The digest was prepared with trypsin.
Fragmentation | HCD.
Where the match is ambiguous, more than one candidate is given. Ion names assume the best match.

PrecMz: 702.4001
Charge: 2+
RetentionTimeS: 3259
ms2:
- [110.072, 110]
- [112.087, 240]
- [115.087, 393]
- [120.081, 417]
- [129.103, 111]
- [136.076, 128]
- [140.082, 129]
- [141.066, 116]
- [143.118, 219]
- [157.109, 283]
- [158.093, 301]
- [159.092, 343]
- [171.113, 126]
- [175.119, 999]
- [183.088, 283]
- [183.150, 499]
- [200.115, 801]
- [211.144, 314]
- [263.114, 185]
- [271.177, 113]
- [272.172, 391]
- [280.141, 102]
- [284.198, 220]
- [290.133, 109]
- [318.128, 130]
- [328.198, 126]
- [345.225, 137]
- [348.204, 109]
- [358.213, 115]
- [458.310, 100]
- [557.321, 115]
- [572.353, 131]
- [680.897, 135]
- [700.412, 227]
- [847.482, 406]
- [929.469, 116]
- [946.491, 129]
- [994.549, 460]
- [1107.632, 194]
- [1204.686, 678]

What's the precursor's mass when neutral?
From (m/z − 1.00728) × 2 we get 1402.786 Da.

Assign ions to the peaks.
imm R-NH3 = 112.087; imm F = 120.081; LG-CO internal = 143.118; y_1-H2O = 157.109; y_1-NH3 = 158.093; LG internal = 171.113; y_1 = 175.119; PL-CO internal = 183.150; b_1 = 200.115; PL internal = 211.144; y_2-NH3 = 271.177; b_2-NH3 = 280.141; LGI internal = 284.198; y_3-NH3 = 328.198; y_3 = 345.225; PLF internal = 358.213; y_4 = 458.310; b_4 = 557.321; y_5 = 572.353; y_6 = 700.412; y_7 = 847.482; b_7-NH3 = 929.469; b_7 = 946.491; y_8 = 994.549; y_9 = 1107.632; y_10 = 1204.686

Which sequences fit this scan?
(carb)-RPLFFQNLGIR
Estimated probability: 99%

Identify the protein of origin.
Proto-oncogene c-Rel (REL, Q04864), residues 98 to 108.

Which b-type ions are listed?
b1, b4 and b7.

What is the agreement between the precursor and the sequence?
From the calculated m/z, 702.3990, an error of +1.6 ppm follows.